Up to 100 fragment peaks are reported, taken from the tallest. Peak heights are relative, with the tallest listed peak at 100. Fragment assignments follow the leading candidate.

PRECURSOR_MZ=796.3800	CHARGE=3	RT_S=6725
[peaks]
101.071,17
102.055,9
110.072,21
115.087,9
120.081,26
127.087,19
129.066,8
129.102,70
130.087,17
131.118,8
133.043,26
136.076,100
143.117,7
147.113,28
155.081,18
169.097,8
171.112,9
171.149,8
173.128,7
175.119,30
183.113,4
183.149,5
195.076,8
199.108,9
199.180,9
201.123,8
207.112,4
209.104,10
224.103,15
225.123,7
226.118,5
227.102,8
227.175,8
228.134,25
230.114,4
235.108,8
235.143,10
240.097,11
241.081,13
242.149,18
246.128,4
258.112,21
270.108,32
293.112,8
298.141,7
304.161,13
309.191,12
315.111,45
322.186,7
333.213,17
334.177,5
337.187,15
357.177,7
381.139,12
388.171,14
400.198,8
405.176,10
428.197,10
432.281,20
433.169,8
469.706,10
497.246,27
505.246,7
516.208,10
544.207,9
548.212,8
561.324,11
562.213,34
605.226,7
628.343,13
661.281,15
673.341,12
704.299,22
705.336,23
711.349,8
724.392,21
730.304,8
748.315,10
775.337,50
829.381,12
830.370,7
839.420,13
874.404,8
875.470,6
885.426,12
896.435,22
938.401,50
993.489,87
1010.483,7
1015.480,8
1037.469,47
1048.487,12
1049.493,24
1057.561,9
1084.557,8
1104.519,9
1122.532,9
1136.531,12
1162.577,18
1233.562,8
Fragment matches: 147.113 (y_1) | 333.213 (y_3) | 432.281 (y_4) | 561.324 (y_5) | 724.392 (y_6) | 839.420 (y_7) | 896.435 (y_8) | 993.489 (y_9) | 497.246 (y_9++) | 1122.532 (y_10) | 548.212 (b_5) | 605.226 (b_6) | 704.299 (b_7) | 775.337 (b_8) | 388.171 (b_8++) | 938.401 (b_9) | 469.706 (b_9++) | 1037.469 (b_10) | 1136.531 (b_11) | 129.102 (y_1-H2O) | 130.087 (y_1-NH3) | 1104.519 (y_10-H2O) | 1233.562 (y_11-NH3) | 226.118 (b_2-H2O) | 227.102 (b_2-NH3) | 228.134 (int. GVA) | 270.108 (int. PGD) | 334.177 (int. VAY) | 357.177 (int. VQE) | 433.169 (int. PGDY) | 562.213 (int. PGDYE) | 661.281 (int. PGDYEV) | 101.071 (imm. Q) | 102.055 (imm. E) | 133.043 (imm. C(cam)) | 136.076 (imm. Y)
Leading candidate: KDGSC(cam)GVAYVVQEPGDYEVSVK with an M+1 precursor
How sure: 0.90
Chemical formula: C103H160N26O37S; Calculated mass: 2385.1158 Da; Share of listed intensity explained: 54%; Bonds covered: 16 of 21; Source protein: Filamin-A (FLNA, P21333); Location: 2289-2310; Precursor neutral mass: 2386.118 Da (M+1 peak); Order not fixed by the main ion series: K1-C5, S20-V21

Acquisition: The sample originates from Homo sapiens. Sample conditions: material: primary fibroblasts; treatment: untreated control; extract: nuclear protein fraction; method: LC-MS/MS Q Exactive, data-dependent, label-free. Digestion was done with trypsin. The data were collected using HCD fragmentation.